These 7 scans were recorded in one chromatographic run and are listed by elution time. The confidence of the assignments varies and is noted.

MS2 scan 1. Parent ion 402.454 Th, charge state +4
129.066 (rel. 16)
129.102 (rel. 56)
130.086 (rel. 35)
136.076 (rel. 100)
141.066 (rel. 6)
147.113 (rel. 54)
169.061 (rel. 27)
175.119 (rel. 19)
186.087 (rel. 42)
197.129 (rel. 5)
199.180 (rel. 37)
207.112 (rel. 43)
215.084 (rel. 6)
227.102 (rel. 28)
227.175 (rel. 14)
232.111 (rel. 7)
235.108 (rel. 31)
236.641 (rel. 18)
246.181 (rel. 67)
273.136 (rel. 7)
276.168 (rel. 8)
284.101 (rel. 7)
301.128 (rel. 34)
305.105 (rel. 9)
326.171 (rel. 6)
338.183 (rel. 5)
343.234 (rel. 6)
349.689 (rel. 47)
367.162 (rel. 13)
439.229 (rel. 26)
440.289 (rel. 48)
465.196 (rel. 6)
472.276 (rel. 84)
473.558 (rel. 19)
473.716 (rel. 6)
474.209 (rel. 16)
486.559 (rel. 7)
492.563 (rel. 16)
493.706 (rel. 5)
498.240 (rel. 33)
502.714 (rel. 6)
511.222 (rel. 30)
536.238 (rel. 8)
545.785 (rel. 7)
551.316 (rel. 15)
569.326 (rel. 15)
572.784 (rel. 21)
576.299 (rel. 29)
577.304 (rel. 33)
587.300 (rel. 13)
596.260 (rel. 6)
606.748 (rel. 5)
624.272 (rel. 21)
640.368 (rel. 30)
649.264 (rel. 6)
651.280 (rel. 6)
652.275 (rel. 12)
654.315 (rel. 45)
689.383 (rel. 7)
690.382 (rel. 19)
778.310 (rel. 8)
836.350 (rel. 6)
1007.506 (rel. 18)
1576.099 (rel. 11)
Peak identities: y1 +K 147.113 | y2 +V 246.181 | y4 +PE 472.276 | y4(2+) 236.641 | y5 +D 587.300 | y8 +YEK 1007.506 | y9(2+) +H 572.784 | y10(2+) +Y 654.315 | y12(3+) +GQ 498.240 | y1-18 129.102 | y1-17 130.086 | y6-17(2+) 349.689 | int(PEV) 326.171 | int(YEKD) 536.238 | Y immonium 136.076
Proposed peptide: IGQYHYEKDPEVK isolated at M+1 (confident)
Bond coverage: 8 of 12 | Protein match: glutathione transferase (PSYICH_LOCUS1989, A0A9P0G3H6) | Protein positions: 106-118 | Taxon: Psylliodes chrysocephalus

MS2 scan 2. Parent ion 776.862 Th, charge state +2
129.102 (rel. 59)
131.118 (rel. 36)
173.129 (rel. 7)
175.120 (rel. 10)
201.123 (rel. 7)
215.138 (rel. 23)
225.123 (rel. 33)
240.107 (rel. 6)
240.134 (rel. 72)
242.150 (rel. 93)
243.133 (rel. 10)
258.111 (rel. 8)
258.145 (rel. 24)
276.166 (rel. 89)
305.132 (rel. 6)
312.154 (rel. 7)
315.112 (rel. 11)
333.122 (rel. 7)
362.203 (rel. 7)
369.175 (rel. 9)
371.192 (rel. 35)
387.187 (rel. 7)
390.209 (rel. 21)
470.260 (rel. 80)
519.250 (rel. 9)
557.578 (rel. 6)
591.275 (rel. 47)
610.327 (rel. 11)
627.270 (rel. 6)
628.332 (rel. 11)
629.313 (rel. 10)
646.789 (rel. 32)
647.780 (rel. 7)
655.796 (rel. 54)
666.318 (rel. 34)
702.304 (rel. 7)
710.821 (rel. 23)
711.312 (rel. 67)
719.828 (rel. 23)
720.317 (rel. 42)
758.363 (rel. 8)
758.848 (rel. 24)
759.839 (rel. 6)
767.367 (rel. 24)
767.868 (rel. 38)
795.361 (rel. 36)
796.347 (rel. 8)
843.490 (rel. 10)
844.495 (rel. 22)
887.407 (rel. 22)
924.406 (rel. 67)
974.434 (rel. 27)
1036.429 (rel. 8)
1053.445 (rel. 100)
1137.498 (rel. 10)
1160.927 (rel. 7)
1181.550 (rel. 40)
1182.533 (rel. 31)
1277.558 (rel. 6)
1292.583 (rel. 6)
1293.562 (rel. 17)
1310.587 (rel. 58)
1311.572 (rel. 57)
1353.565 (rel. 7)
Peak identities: y1 +R 175.120 | y2 +T 276.166 | y3 +N 390.209 | y4 +E 519.250 | y5 +F 666.318 | y6 +E 795.361 | y7 +E 924.406 | y8 +E 1053.445 | y9 +K 1181.550 | y9(2+) 591.275 | y10 +E 1310.587 | y10(2+) 655.796 | y11(2+) +Q 719.828 | b2 +IQ 242.150 | b3 +E 371.192 | b5 +KE 628.332 | y8-17 1036.429 | y10-18 1292.583 | y10-17 1293.562 | y10-18(2+) 646.789 | y11-18(2+) 710.821 | y11-17(2+) 711.312 | b2-17 225.123 | b5-18 610.327 | p-18(2+) 767.367 | int(EK-18) 240.134 | int(QE) 258.111 | int(EK) 258.145 | int(EKE-18) 369.175 | int(EKE) 387.187 | p-18(2+) M+1 767.868
Proposed peptide: IQEKEEEFENTR isolated at M+1 (fairly confident)
Bond coverage: 11 of 11 | Protein match: Myosin heavy chain, muscle (PSYICH_LOCUS1747, A0A9P0CBR1) | Protein positions: 1573-1584 | Taxon: Psylliodes chrysocephalus

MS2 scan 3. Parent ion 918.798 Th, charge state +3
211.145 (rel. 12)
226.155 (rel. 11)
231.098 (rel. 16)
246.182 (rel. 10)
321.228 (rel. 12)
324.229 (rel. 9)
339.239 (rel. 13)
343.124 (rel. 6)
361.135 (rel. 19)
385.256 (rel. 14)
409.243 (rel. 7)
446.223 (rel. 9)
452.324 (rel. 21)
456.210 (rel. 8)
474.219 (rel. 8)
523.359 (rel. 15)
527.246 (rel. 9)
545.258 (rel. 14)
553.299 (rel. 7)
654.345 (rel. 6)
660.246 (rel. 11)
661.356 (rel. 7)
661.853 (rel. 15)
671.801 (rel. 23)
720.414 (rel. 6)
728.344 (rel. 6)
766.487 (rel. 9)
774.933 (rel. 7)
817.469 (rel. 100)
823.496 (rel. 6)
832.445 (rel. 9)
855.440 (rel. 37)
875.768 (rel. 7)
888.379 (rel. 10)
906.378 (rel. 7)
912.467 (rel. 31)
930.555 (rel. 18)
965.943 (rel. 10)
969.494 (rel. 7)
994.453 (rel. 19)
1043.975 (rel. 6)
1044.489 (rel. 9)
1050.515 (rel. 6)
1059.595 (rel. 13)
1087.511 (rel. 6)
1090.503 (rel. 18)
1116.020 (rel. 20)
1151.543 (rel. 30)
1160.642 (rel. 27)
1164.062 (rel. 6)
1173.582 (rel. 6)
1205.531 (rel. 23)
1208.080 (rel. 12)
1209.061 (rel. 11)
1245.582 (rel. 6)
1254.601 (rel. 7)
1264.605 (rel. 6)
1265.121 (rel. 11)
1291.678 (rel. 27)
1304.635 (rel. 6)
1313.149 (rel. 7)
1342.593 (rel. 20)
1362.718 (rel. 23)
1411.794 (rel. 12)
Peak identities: y2 +VK 246.182 | y3 +Y 409.243 | y5 +GS 553.299 | y6 +T 654.345 | y10 1090.503 | y11 +D 1205.531 | y12 +H 1342.593 | y12(2+) 671.801 | y13(2+) +L 728.344 | y18(2+) 965.943 | y19(2+) +G 994.453 | y20(2+) +V 1043.975 | y21(2+) +S 1087.511 | y22(2+) +G 1116.020 | y23(2+) +A 1151.543 | y24(2+) +I 1208.080 | y25(2+) +L 1264.605 | y26(2+) +P 1313.149 | y26(3+) 875.768 | b2 +KP 226.155 | b3 +L 339.239 | b4 +I 452.324 | b5 +A 523.359 | b8 +GSV 766.487 | b9 +G 823.496 | b15 1411.794 | b16(2+) +H 774.933 | b17(2+) +D 832.445 | b21(2+) 1050.515 | b25(2+) 1254.601 | y26-17(2+) 1304.635 | b3-18 321.228 | b24-18(2+) 1164.062 | p-18(3+) 912.467 | int(PL) 211.145 | int(PLI) 324.229
Proposed peptide: KPLIAGSVGPYGASLHDGSEYTGSYVK isolated at M+1 (confident)
Bond coverage: 17 of 26 | Protein match: Hcy-binding domain-containing protein (PSYICH_LOCUS9505, A0A9P0CUK6) | Protein positions: 135-161 | Taxon: Psylliodes chrysocephalus

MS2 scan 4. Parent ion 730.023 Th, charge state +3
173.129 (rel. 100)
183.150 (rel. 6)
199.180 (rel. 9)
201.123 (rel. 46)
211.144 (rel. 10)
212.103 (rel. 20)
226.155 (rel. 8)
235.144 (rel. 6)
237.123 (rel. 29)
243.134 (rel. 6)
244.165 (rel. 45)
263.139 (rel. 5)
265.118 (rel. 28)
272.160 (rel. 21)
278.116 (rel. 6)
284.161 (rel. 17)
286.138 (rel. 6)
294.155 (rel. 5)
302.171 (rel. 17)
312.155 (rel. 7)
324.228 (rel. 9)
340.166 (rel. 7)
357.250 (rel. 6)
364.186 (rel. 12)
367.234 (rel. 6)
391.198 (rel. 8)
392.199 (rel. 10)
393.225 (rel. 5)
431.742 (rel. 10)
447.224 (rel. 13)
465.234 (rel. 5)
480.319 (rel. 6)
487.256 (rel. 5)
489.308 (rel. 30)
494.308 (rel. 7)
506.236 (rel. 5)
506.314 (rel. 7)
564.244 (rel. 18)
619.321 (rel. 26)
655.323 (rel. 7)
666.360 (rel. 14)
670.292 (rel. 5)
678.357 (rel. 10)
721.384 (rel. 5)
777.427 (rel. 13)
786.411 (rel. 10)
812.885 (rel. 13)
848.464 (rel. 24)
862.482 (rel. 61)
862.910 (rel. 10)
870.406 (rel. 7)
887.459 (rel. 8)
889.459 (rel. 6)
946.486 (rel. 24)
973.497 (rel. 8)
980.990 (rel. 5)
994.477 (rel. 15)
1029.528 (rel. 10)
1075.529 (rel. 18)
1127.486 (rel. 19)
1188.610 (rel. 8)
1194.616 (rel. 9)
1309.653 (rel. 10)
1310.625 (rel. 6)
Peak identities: y7 870.406 | y9 +PC(+57.02) 1127.486 | y9(2+) 564.244 | b3 +VHG 294.155 | b4 +V 393.225 | b5 +L 506.314 | b7 +N(+0.98)G 678.357 | b8 +V 777.427 | b9 +A 848.464 | b6-18(2+) 302.171
Proposed peptide: VHGVLN(+0.98)GVAPNPC(+57.02)TNMEFTK isolated at M+2 (tentative)

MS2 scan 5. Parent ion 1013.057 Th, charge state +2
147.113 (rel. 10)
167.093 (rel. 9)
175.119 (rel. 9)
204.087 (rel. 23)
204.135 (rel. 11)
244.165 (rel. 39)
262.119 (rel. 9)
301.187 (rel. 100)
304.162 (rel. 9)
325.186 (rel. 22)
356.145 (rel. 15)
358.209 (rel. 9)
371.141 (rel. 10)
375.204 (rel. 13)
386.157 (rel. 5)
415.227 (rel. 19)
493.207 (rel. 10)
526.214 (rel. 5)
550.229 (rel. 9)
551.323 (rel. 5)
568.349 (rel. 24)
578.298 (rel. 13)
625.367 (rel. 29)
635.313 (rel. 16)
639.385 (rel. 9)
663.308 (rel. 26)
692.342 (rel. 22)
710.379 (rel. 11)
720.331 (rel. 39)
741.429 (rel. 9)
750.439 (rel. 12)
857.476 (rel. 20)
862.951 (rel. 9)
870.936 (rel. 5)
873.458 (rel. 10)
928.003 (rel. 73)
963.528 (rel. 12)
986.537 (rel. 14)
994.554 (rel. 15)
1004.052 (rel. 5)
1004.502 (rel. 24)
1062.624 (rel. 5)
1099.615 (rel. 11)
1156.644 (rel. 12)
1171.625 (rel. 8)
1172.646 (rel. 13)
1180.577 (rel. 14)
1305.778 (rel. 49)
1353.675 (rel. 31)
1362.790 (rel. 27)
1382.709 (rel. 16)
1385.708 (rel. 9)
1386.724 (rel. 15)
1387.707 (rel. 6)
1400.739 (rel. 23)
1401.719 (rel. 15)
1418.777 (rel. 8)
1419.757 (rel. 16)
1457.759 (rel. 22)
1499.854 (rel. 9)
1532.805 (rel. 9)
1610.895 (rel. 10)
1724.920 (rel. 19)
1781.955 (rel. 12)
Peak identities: y1 +K 147.113 | y2 +P 244.165 | y3 +N 358.209 | y5 +PL 568.349 | y6 +A 639.385 | y12 1362.790 | y13 +H 1499.854 | y13(2+) 750.439 | y16(2+) +PEE 928.003 | y17(2+) +A 963.528 | b6 663.308 | b8 +PI 873.458 | b9 +L 986.537 | b10 +L 1099.615 | b12 +TE(+57.02) 1386.724 | b13 +A 1457.759 | b16 +PLN 1781.955 | y5-17 551.323 | y13-18(2+) 741.429 | y14-18 1610.895 | a6 635.313 | p-18(2+) 1004.052 | int(PLN) 325.186 | int(PEE) 356.145 | int(PEEH) 493.207
Proposed peptide: VAPEEHPILLTE(+57.02)APLNPK (tentative); VAPEEH(+57.02)PILLTEAPLNPK (doubtful)
The peaks do not settle the modification site.

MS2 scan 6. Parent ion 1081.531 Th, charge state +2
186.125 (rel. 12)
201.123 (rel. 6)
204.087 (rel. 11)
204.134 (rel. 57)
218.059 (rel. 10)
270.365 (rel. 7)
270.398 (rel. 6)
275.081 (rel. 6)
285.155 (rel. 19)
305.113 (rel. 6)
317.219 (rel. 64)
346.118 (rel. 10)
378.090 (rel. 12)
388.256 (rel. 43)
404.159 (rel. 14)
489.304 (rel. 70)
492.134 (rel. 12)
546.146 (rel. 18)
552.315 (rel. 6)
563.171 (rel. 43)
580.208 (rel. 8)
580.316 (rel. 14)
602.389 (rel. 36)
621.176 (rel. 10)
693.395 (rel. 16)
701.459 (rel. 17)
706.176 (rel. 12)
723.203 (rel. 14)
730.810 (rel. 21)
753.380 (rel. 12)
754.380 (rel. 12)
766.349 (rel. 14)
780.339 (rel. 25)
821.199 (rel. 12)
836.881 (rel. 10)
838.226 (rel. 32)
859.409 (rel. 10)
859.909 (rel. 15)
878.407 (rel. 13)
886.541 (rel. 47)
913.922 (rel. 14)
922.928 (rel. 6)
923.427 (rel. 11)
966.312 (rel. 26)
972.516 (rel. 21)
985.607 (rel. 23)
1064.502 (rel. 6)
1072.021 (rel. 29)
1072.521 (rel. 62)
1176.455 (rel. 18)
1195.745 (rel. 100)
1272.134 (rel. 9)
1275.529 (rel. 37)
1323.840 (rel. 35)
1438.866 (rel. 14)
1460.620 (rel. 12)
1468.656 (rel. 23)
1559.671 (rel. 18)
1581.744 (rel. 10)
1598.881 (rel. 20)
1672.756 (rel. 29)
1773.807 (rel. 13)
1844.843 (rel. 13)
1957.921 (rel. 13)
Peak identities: y2 +GK 204.134 | y3 +L 317.219 | y4 +A 388.256 | y5 +T 489.304 | y6 +I 602.389 | y7 +V 701.459 | y9 +GQ 886.541 | y10 +V 985.607 | y12 +PI 1195.745 | y13 +K 1323.840 | y14 +D 1438.866 | y15 +C(+57.02) 1598.881 | y18(2+) +C(+57.02)NA 972.516 | b2 +GC(+57.02) 218.059 | b3 +C(+57.02) 378.090 | b4 +N 492.134 | b5 +A 563.171 | b6 +C(+57.02) 723.203 | b7 +D 838.226 | b8 +K 966.312 | b10 +PI 1176.455 | b11 +V 1275.529 | b13 +GQ 1460.620 | b13(2+) 730.810 | b14 +V 1559.671 | b14(2+) 780.339 | b15 +I 1672.756 | b15(2+) 836.881 | b16 +T 1773.807 | b17 +A 1844.843 | b17(2+) 922.928 | b18 +L 1957.921 | y2-18 186.125 | b5-17 546.146 | b6-17 706.176 | b7-17 821.199 | b16-18(2+) 878.407 | b17-18(2+) 913.922 | p-18(2+) 1072.021 | p-17(2+) 1072.521 | int(C(+57.02)N) 275.081 | int(VGQ) 285.155 | int(C(+57.02)NA) 346.118 | int(C(+57.02)DK) 404.159 | b17(2+) M+1 923.427
Proposed peptide: GC(+57.02)C(+57.02)NAC(+57.02)DKPIVGQVITALGK isolated at M+1 (confident)
Bond coverage: 15 of 19 | Protein match: LIM zinc-binding domain-containing protein (PSYICH_LOCUS10856, A0A9P0GD05) | Protein positions: 20-39 | Taxon: Psylliodes chrysocephalus

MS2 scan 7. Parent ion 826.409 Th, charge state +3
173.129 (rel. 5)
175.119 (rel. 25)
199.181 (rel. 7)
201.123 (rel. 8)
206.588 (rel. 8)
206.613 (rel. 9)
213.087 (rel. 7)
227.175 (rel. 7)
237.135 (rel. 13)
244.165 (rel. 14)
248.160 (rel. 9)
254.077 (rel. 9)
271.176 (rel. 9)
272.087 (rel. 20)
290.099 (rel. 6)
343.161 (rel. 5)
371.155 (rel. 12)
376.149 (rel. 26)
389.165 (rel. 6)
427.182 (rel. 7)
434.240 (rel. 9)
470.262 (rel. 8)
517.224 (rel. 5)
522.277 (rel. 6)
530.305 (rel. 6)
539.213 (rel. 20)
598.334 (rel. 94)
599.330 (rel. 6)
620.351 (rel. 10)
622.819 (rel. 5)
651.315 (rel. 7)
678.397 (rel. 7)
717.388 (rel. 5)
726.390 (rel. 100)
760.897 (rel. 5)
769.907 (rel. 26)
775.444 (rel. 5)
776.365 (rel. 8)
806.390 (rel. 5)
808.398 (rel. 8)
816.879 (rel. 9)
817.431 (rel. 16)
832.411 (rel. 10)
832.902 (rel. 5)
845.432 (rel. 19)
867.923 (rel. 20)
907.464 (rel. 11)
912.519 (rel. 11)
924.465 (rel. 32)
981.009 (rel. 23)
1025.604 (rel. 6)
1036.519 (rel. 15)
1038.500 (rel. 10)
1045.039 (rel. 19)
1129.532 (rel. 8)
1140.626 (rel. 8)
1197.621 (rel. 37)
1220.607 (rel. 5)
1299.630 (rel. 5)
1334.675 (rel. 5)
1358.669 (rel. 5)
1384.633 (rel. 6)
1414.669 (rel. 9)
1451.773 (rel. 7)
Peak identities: y1 +R 175.119 | y5 530.305 | y11 1197.621 | y12 +H 1334.675 | y15(2+) +EEA 832.411 | y16(2+) +A 867.923 | y17(2+) +L 924.465 | y18(2+) +I 981.009 | y19(2+) +Q 1045.039 | b3 +DSS 290.099 | b4 +V 389.165 | b5 +Q 517.224 | y19-17(2+) 1036.519 | b3-18 272.087 | b4-18 371.155 | int(VEN) 343.161
Proposed peptide: DSSVQILAEEAHPVENLDVNAAR (fairly confident)
Bond coverage: 10 of 22 | Protein match: ATP synthase F(1) complex subunit delta, mitochondrial (PSYICH_LOCUS3320, A0A9P0CQA7) | Protein positions: 99-121 | Taxon: Psylliodes chrysocephalus

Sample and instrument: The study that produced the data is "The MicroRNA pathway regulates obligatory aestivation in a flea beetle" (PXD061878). The sample was obtained from Psylliodes chrysocephalus. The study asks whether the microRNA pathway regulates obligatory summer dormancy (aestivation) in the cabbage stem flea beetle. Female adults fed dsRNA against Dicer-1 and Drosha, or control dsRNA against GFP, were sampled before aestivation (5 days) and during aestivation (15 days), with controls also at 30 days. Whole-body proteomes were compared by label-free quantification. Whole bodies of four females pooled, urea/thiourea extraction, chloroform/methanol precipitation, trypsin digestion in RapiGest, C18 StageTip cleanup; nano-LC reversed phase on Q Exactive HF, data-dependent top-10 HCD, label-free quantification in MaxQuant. Recorded for this sample: material: whole body, adult females (pool of 4). Proteins were proteolysed with trypsin. Spectra were acquired by HCD fragmentation.